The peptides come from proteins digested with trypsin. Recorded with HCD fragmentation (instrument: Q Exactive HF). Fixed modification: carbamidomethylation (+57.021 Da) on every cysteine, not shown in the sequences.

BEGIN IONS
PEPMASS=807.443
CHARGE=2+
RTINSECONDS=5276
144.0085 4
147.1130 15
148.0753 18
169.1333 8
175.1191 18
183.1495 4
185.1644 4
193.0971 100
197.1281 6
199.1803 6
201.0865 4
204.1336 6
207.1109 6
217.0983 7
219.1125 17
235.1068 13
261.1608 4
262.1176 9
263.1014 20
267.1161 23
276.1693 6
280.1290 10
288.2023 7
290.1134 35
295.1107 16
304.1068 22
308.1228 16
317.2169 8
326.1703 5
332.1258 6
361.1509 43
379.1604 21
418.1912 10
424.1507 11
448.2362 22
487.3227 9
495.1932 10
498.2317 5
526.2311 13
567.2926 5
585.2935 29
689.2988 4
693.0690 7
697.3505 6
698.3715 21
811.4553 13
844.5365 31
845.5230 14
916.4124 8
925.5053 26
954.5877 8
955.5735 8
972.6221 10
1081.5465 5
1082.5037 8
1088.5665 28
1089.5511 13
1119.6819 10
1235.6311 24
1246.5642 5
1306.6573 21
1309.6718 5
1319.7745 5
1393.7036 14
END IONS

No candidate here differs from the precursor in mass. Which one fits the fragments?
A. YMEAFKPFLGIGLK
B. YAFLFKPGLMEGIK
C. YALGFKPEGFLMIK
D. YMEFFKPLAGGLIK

YMEAFKPFLGIGLK, candidate A.

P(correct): 99%
Labelled peaks: 147.1130 (y1), 267.1161 (a2), 295.1107 (b2), 317.2169 (y3), 424.1507 (b3), 487.3227 (y5), 495.1932 (b4), 844.5365 (y8), 972.6221 (y9), 1119.6819 (y10), 1319.7745 (y12)